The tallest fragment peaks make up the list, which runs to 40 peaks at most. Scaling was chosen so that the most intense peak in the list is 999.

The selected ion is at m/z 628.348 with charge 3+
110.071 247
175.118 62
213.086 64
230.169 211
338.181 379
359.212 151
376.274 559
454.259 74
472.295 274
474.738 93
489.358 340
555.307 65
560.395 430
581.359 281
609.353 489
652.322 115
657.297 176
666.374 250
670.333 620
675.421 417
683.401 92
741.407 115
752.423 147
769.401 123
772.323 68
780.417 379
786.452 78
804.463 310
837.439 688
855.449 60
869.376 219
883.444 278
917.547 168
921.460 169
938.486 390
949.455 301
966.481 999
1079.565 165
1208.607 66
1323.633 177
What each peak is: 376.274 -> y1 | 489.358 -> y2 | 560.395 -> y3 | 675.421 -> y4 | 804.463 -> y5 | 917.547 -> y6 | 359.212 -> b1 | 472.295 -> b2 | 609.353 -> b3 | 666.374 -> b4 | 780.417 -> b5 | 837.439 -> b6 | 966.481 -> b7 | 1079.565 -> b8 | 1208.607 -> b9 | 1323.633 -> b10 | 786.452 -> y5-H2O | 949.455 -> b7-NH3 | 474.738 -> b7-H2O^2 | 581.359 -> a3 | 752.423 -> a5 | 938.486 -> a7 | 110.071 -> imm(H) | 230.169 -> whole tag
Top candidate: [TMT6plex]-ELHGNGELEDALK[TMT6plex]
How sure: 0.99
Other possibilities: -
Mods: a TMT 6/10/11-plex tag on the N-terminus and a TMT 6/10/11-plex tag on K13
Molecular formula: C76[13C]8H137N19[15N]2O27
Calculated monoisotopic mass: 1882.0202 Da
Cleavages seen: 12 of 12
Taxon: Nematostella vectensis
Neutral mass: 1882.022 Da

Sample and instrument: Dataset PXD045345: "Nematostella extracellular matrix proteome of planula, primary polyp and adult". Species of origin: Nematostella vectensis. The sample: material: decellularized mesoglea (extracellular matrix). Proteolysis: trypsin. Which instrument? Q Exactive.